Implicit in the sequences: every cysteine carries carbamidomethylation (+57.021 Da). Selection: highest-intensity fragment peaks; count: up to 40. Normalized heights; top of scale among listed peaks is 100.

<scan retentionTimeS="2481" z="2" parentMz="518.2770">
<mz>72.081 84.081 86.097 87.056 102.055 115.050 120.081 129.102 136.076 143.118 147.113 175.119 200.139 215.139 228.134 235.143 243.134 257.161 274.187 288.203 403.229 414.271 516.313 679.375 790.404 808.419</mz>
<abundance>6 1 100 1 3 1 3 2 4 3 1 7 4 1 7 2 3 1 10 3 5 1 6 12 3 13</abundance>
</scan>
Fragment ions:
175.119: y(1)
274.187: y(2)
403.229: y(3)
516.313: y(4)
679.375: y(5)
808.419: y(6)
115.050: b(2)
228.134: b(3)
257.161: y(2)-NH3
790.404: y(6)-H2O
87.056: a(2)
200.139: a(3)
215.139: internal IE-CO
243.134: internal IE
72.081: Imm-V
86.097: Imm-L/I
102.055: Imm-E
136.076: Imm-Y
Possible identities:
#1 GGIEYIEVR [firm, 99%]
Mods: none; Elemental formula: C46H74N12O15; Theoretical neutral mass: 1034.5397 Da; Precursor mass error: -0.2 ppm; Backbone bonds with an ion: 7 of 8; Species: Escherichia coli

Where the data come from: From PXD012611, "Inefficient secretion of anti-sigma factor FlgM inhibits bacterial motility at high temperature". The sample material stems from Escherichia coli. Recorded for this sample: run type: fraction series; material: cells; pool: peptides of all growth temperatures (37°C and 42°C); extract: high pH reversed-phase peptide fraction. Digested with trypsin. Note that the instrument was Q Exactive.